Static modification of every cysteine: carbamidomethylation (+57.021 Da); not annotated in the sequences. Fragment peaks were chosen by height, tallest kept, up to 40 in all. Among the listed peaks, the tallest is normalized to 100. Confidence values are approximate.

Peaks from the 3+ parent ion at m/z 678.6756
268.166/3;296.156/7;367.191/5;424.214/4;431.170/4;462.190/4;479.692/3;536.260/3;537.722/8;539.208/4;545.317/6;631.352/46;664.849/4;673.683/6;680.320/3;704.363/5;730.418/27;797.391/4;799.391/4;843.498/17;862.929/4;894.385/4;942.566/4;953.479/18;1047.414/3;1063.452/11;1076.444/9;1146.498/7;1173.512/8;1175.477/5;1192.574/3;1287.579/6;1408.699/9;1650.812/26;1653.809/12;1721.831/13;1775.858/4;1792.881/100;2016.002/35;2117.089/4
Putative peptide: QLAAGWGPCEVLVSNALAR with a sodium ion in place of a proton (+21.982 Da); the site is not settled
Posterior probability: 0.90
Other contenders: -
Protein: Lysosomal alpha-mannosidase (Man2b1, O09159)
Protein's organism: Mus musculus
Peak identities: 1792.881 (y17); 631.352 (y6); 730.418 (y7); 1650.812 (y15); 953.479 (y18++); 843.498 (y8); 1721.831 (y16); 1173.512 (b11-H2O); 296.156 (b3-NH3); 1287.579 (b12-NH3); 704.363 (y13++); 367.191 (b4-NH3); 424.214 (b5-NH3); 1775.858 (y17-NH3); 797.391 (y14++); 942.566 (y9)

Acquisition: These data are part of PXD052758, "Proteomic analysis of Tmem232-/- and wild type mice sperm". The sample comes from Mus musculus. Sample details: material: sperm from caudal epididymis; time: 8 weeks old; multiplexed genotypes: Tmem232 knockout and wild type. Proteolytic enzyme: trypsin. Source instrument: timsTOF Pro. Note that fragments of known charge are reported as if singly charged.